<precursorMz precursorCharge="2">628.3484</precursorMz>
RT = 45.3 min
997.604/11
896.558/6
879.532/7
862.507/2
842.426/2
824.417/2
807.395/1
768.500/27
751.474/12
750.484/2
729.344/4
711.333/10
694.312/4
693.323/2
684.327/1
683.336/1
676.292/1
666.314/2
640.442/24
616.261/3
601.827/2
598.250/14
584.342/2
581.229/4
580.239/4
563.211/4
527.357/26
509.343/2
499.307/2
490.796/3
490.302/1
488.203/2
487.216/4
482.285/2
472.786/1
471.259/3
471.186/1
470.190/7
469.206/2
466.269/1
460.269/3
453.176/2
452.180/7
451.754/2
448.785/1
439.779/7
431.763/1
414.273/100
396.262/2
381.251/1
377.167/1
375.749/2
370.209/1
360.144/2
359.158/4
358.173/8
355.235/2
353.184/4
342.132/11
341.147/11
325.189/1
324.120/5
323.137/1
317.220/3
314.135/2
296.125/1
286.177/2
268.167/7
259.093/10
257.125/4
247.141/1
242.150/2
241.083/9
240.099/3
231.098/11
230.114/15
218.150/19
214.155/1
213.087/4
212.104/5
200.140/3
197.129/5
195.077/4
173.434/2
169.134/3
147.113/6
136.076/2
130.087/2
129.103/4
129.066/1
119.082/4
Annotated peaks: 147.113: y(1) | 218.150: y(2) | 317.220: y(3) | 414.273: y(4) | 527.357: y(5) | 640.442: y(6) | 768.500: y(7) | 896.558: y(8) | 448.785: y(8)(2+) | 997.604: y(9) | 499.307: y(9)(2+) | 259.093: b(2) | 360.144: b(3) | 488.203: b(4) | 616.261: b(5) | 729.344: b(6) | 842.426: b(7) | 129.103: y(1)-H2O | 130.087: y(1)-NH3 | 200.140: y(2)-H2O | 396.262: y(4)-H2O | 751.474: y(7)-NH3 | 879.532: y(8)-NH3 | 490.302: y(9)-H2O(2+) | 490.796: y(9)-NH3(2+) | 241.083: b(2)-H2O | 342.132: b(3)-H2O | 470.190: b(4)-H2O | 598.250: b(5)-H2O | 711.333: b(6)-H2O | 824.417: b(7)-H2O | 231.098: a(2) | 169.134: int. PV-CO | 197.129: int. PV | 212.104: int. TQ-H2O | 214.155: int. QI-CO | 230.114: int. TQ | 242.150: int. QI | 257.125: int. QQ | 268.167: int. PVA | 341.147: int. ETQ-H2O | 355.235: int. QII | 358.173: int. TQQ | 359.158: int. ETQ | 370.209: int. QQI | 381.251: int. IPVA | 471.259: int. TQQI | 487.216: int. ETQQ | 471.186: b(4)-H2O isotope
Proposed sequence: EETQQIIPVAK (confidence 99%)
PTMs: none
Calculated mass: 1254.6820 Da
Matched intensity: 80%
Cleavages seen: 9 of 10
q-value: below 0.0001
Residues the ladder does not order: none

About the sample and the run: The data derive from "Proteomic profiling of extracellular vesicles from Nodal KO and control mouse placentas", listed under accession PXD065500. Source species: Mus musculus. Experimental condition: material: placental extracellular vesicles; time: embryonic day 10.5; extract: size exclusion chromatography EVs, gel band. The proteins had been digested by trypsin. MS instrument: Orbitrap Fusion.